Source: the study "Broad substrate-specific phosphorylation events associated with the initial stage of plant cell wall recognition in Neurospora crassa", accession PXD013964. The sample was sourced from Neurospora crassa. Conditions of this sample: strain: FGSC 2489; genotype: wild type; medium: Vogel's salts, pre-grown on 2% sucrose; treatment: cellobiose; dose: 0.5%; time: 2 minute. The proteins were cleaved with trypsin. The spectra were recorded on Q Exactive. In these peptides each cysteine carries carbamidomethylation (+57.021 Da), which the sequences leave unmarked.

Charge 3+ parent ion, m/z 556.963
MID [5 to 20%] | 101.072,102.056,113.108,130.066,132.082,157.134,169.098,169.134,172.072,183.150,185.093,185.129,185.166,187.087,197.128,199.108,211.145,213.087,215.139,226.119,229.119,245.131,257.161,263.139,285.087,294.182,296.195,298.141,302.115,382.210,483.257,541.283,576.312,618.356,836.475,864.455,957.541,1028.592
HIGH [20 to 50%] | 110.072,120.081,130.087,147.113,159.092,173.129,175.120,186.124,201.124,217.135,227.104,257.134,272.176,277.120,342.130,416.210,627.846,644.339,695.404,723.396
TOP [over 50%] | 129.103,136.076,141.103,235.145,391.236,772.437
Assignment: IWDPEAGKPVGQPFK
Match probability: 98%
Mods: none
Molecular formula: C79H117N19O21
Monoisotopic mass: 1667.8671 Da
Intensity explained: 36%
Bond coverage: 7 of 14
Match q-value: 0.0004
From protein: Ribosome assembly protein 4 (NCU00794, Q7SFT7)
Measured neutral mass: 1667.867 Da
Ions assigned: 101.07 Imm-Q, 102.06 Imm-E, 120.08 Imm-F, 129.10 y1-H2O, 130.09 y1-NH3, 147.11 y1, 159.09 Imm-W, 257.16 internal AGK, 272.18 a2, 294.18 y2, 298.14 internal PEA, 342.13 internal DPE, 382.21 internal PVGQ, 391.24 y3, 483.26 internal PEAGK, 576.31 y5, 627.85 y12++, 772.44 y7, 1028.59 y10